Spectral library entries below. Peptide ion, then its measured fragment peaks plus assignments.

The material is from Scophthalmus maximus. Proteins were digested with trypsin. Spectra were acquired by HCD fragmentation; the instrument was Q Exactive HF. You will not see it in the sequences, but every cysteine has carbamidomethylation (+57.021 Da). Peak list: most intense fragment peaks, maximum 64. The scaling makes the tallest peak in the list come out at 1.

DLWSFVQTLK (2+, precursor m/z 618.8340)
120.081/0.14 "imm(F)"
129.102/0.04 "y1-H2O"
130.065/0.08
130.086/0.03 "y1-NH3"
132.081/0.06
141.102/0.03
147.113/0.10 "y1"
157.134/0.02
159.078/0.02
159.092/1.00 "imm(W)"
166.087/0.02
170.060/0.04
175.119/0.02
183.113/0.03
186.124/0.08
187.088/0.05
201.123/0.60 "a2"
214.119/0.04
225.973/0.02
229.118/0.13 "b2"
243.136/0.02
246.123/0.02 "internal WS-CO"
257.093/0.02
260.198/0.03 "y2"
274.119/0.05 "internal WS"
324.155/0.02
361.244/0.12 "y3"
415.197/0.06 "b3"
461.248/0.03
471.294/0.03 "y4-H2O"
472.277/0.04 "y4-NH3"
474.256/0.03
484.217/0.04 "b4-H2O"
487.263/0.04
489.303/0.10 "y4"
496.265/0.12 "y8-NH3^2+"
502.232/0.03 "b4"
504.780/0.03 "y8^2+"
540.758/0.02
553.293/0.02
563.281/0.02
571.308/0.25
574.333/0.03
588.372/0.18 "y5"
614.293/0.02
658.354/0.02
676.287/0.05
682.338/0.04
698.342/0.03
698.837/0.04
700.357/0.03
735.439/0.27 "y6"
789.375/0.05
804.465/0.04 "y7-H2O"
805.454/0.03
813.428/0.04
822.471/0.71 "y7"
832.468/0.02
884.473/0.05
955.512/0.03
990.541/0.02 "y8-H2O"
991.538/0.03 "y8-H2O iso1"
1008.551/0.34 "y8"
1068.582/0.02
Conf.: very high, 99%

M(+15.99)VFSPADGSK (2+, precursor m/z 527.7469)
110.071/0.34
115.087/0.05
120.081/0.25 "imm(F)"
127.087/0.05
129.102/0.13 "y1-H2O"
130.086/0.07 "y1-NH3"
136.076/0.23
147.113/0.12 "y1"
155.118/0.20
171.113/0.04
175.119/0.16
187.108/0.09
187.144/0.09
209.104/0.05
213.087/0.06
215.104/0.07
219.116/1.00 "a2"
226.119/0.08
247.111/0.28 "b2"
251.150/0.07
251.648/0.10
287.645/0.07 "y6^2+"
291.167/0.19 "y3"
293.166/0.10
307.164/0.15
357.250/0.04
370.199/0.23
380.697/0.04
388.209/0.07
394.180/0.12 "b3"
400.229/0.07
406.191/0.09 "y4"
459.221/0.09 "y5-H2O"
477.265/0.07
495.750/0.19 "prec-CH4SO^2+"
506.238/0.07
519.248/0.05
547.309/0.05
556.274/0.05 "y6-H2O"
574.281/0.42 "y6"
613.308/0.06
635.279/0.06
643.308/0.05 "y7-H2O"
651.388/0.08
661.316/0.42 "y7"
668.280/0.04
683.819/0.05
687.335/0.04
706.268/0.04
710.371/0.06
715.381/0.11
722.313/0.16
758.390/0.06
788.406/0.08
790.376/0.06 "y8-H2O"
808.384/0.76 "y8"
811.473/0.09
823.361/0.16
839.411/0.09
856.459/0.06
907.455/0.07 "y9"
917.439/0.18
954.445/0.14
970.431/0.16
Conf.: very high, 99%

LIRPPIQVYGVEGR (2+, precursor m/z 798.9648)
112.087/0.05 "imm(R-NH3)"
129.066/0.04
129.102/0.05
134.963/0.06
136.075/0.08 "imm(Y)"
157.109/0.05 "y1-H2O"
158.093/0.04 "y1-NH3"
175.119/0.09 "y1"
199.181/0.09 "a2"
199.748/0.04
227.175/0.06 "b2"
232.141/0.44 "y2"
244.093/0.03
289.164/0.04
355.281/0.04 "a3"
372.150/0.04
383.276/0.67 "b3"
477.239/0.04
517.272/0.04 "y5"
569.337/0.04 "b10^2+"
576.313/0.04
607.828/0.41 "y11^2+"
677.366/0.07 "y12-NH3^2+"
680.330/0.03 "y6"
685.321/0.04
735.903/0.04
770.438/0.05
777.949/0.04
781.441/0.04
788.462/0.04
789.967/0.12 "prec-H2O^2+"
790.464/0.17 "prec-H2O^2+ iso1"
790.944/0.17
818.523/0.03 "b7"
854.417/0.04
887.420/0.04
889.590/0.04
898.415/0.05
899.429/0.05
901.543/0.03
917.597/0.05 "b8"
976.463/0.03
1011.517/0.05
1030.585/0.03
1047.503/0.04
1080.651/0.09 "b9"
1097.553/0.11
1111.576/0.03
1137.664/0.06 "b10"
1145.617/0.07
1197.630/0.04 "y11-NH3"
1214.651/1.00 "y11"
1236.754/0.10 "b11"
1258.689/0.05
1337.769/0.04
1353.715/0.05 "y12-NH3"
1354.739/0.05
1365.794/0.31 "b12"
1366.781/0.21
1373.711/0.07
1422.811/0.08 "b13"
1440.829/0.04
1441.811/0.05
1470.791/0.09
Conf.: very high, 99%

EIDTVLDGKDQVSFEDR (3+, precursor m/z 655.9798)
110.071/0.14
120.081/0.23 "imm(F)"
129.102/1.00
136.076/0.41
141.102/0.19
147.113/0.15
157.133/0.60
169.097/0.29
175.119/0.21 "y1"
185.128/0.20
187.108/0.18
197.129/0.16
199.181/0.17
215.140/0.50 "a2"
225.123/0.12 "b2-H2O"
227.176/0.16
230.114/1.00
242.186/0.18
249.160/0.14
254.152/0.15
358.209/0.22
359.667/0.20
409.204/0.17
409.704/0.22
423.187/0.21
441.202/0.25 "b4-H2O"
471.291/0.13
476.735/0.14
477.237/0.25
490.736/0.35
491.233/0.66
533.786/0.15
547.277/0.15
547.776/0.25
570.263/0.15
590.781/0.15 "y10^2+"
612.298/0.17
640.803/0.13
647.326/0.12
648.298/0.46 "y11^2+"
653.290/0.22 "y5"
681.827/0.15
682.328/0.38
691.336/0.23
704.838/0.51 "y12^2+"
705.340/0.57 "y12^2+ iso1"
711.309/0.14
718.322/0.22
742.447/0.19
752.356/0.15 "y6"
768.333/0.45
817.398/0.16
818.398/0.23
842.365/0.20
842.864/0.26
862.415/0.28 "y15^2+"
867.406/0.41
872.494/0.18
890.950/0.13
898.904/0.19
980.477/0.30
981.463/0.20
995.444/0.17 "y8"
1093.544/0.14
Conf.: high, 90%